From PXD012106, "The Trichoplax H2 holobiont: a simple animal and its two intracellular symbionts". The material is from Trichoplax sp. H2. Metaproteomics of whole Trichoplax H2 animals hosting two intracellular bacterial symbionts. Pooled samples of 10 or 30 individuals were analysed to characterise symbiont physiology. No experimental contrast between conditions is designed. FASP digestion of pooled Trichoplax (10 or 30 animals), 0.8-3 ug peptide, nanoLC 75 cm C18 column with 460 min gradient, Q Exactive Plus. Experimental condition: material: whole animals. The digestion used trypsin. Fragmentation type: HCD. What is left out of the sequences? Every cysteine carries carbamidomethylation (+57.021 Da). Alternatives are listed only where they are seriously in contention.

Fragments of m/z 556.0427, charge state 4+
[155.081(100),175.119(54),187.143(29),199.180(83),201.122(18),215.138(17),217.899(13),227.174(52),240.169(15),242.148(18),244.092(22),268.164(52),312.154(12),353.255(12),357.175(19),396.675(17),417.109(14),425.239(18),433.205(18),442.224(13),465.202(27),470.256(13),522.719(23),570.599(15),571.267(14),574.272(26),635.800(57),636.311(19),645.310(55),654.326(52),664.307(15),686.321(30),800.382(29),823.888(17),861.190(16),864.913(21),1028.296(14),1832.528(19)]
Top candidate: GPILLQDITLIDHM[Oxidation]AHFDR
Confidence: 99%
Formula: C99H157N27O29S
Calculated mass: 2220.1361 Da
Error: +2.5 ppm
Intensity explained: 77%
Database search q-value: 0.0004
Precursor neutral mass: 2220.142 Da
Peak labels:
[155.081(100) "b2",175.119(54) "y1",187.143(29) "int. IT-CO",199.180(83) "int. IL-CO",201.122(18) "unassigned",215.138(17) "int. IT",217.899(13) "unassigned",227.174(52) "int. IL",240.169(15) "a3",242.148(18) "int. LQ",244.092(22) "int. QD",268.164(52) "b3",312.154(12) "unassigned",353.255(12) "unassigned",357.175(19) "int. LQD",396.675(17) "y6^2",417.109(14) "unassigned",425.239(18) "unassigned",433.205(18) "y7-CH4SO^2",442.224(13) "unassigned",465.202(27) "y7^2",470.256(13) "int. LLQD",522.719(23) "y8^2",570.599(15) "unassigned",571.267(14) "unassigned",574.272(26) "y4",635.800(57) "y10^2",636.311(19) "unassigned",645.310(55) "y5",654.326(52) "y11-CH4SO^2",664.307(15) "unassigned",686.321(30) "y11^2",800.382(29) "y13^2",823.888(17) "unassigned",861.190(16) "unassigned",864.913(21) "unassigned",1028.296(14) "unassigned",1832.528(19) "unassigned"]